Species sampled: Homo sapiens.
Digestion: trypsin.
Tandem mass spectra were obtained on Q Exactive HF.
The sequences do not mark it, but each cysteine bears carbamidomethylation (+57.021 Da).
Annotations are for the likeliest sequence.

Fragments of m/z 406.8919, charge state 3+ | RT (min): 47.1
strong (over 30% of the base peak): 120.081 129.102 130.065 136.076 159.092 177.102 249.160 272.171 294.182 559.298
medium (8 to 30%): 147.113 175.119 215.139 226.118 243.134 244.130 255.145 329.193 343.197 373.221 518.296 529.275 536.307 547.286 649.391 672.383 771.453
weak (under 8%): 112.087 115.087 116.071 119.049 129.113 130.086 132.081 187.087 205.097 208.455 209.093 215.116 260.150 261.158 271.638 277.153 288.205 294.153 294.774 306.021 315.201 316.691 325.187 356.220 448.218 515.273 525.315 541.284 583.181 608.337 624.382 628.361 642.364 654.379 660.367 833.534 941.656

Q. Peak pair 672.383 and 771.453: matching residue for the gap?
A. The residue matching the gap of 99.070 is valine (V), residue mass 99.068.

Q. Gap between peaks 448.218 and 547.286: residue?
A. Subtraction gives 99.068, which matches the residue mass of valine (V) (99.068).

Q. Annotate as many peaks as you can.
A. 175.12 (y1); 272.17 (y2); 373.22 (y3); 559.30 (y4); 672.38 (y5); 771.45 (y6); 205.10 (b2); 448.22 (b4); 547.29 (b5); 660.37 (b6); 255.15 (y2-NH3); 541.28 (y4-H2O); 271.64 (y4-NH3²⁺); 187.09 (b2-H2O); 529.28 (b5-H2O); 642.36 (b6-H2O); 177.10 (a2); 244.13 (int(DK)); 343.20 (int(DKV)); 112.09 (imm. R-NH3); 120.08 (imm. F); 129.11 (imm. R); 159.09 (imm. W)

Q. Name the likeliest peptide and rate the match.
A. GFDKVLWTPR [99%]